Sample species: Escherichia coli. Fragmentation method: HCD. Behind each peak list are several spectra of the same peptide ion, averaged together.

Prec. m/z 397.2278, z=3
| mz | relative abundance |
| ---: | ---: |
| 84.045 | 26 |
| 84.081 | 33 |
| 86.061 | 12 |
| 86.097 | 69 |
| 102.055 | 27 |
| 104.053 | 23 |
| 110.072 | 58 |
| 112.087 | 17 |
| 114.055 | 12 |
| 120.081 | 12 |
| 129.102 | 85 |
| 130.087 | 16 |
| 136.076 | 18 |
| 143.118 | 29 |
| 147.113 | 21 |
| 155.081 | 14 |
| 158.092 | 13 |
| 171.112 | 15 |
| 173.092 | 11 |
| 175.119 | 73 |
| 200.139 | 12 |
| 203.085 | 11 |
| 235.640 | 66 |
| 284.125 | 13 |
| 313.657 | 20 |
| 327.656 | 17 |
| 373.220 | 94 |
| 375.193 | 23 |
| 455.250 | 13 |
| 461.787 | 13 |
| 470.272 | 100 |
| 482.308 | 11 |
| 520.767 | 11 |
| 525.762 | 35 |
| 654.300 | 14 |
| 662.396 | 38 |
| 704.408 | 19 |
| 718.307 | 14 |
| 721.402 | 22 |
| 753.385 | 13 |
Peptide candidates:
  [+42.0106]-ATNAKPVYKR: 0.75
  ATNAKPVYK[+42.0106]R: 0.05
  ATNAK[+42.0106]PVYKR: 0.05
These differ only in where the modification sits.
Assignments for the leading candidate: 84.081 (Imm-K-NH3); 86.061 (a1+); 112.087 (Imm-R-NH3); 114.055 (b1+); 136.076 (Imm-Y); 158.092 (y1-NH3+); 175.119 (y1+); 662.396 (y5+)